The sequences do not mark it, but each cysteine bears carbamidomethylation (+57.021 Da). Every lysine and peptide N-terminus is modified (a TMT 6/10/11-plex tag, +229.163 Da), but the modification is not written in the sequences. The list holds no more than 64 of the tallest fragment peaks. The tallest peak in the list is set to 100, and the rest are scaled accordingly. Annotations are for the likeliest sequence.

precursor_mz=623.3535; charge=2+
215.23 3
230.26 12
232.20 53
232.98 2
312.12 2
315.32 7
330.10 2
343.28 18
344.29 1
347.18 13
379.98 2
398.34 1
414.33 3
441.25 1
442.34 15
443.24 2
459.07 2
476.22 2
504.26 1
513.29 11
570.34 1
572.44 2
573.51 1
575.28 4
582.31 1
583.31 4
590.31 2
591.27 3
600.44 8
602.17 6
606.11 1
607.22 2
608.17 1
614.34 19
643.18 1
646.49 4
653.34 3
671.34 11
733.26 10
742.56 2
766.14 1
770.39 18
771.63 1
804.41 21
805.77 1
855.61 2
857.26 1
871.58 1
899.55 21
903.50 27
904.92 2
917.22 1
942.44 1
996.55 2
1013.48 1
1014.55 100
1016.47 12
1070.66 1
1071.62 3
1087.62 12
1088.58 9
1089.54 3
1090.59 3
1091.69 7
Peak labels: y2 +GR at 232.20; y3 +D at 347.18; y5 +VE at 575.28; y6 +A at 646.49; y7 +S at 733.26; y8 +A at 804.41; y9 +V at 903.50; b1 +L at 343.28; b2 +V at 442.34; b3 +A at 513.29; b4 +S at 600.44; b5 +A at 671.34; b6 +V at 770.39; b7 +E at 899.55; b8 +D at 1014.55; b9 +G at 1071.62; y2-NH3 at 215.23; y3-NH3 at 330.10; b5-H2O at 653.34; a1 at 315.32; a2 at 414.33; prec-H2O++ at 614.34; b2 iso1 at 443.24
What it could be:
  LVASAVEDGR (99%)
PTMs: only the fixed ones | Chemical formula: C50[13C]4H93N14[15N]O18 | Matched intensity: 77% | Cleavages seen: 9 of 9 | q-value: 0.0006 | Protein's organism: Paratrimastix pyriformis | Precursor neutral mass: 1244.692 Da | Order taken from the database: none

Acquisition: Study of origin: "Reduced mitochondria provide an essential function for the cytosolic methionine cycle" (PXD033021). The sample comes from Paratrimastix pyriformis. Conditions of this sample: material: cells; tmt channels: differential centrifugation subcellular fractions (LOPIT). The peptides result from digestion with trypsin. Instrument and fragmentation method: Orbitrap Fusion, CID. The fragment scans are low resolution (about ±0.5 m/z).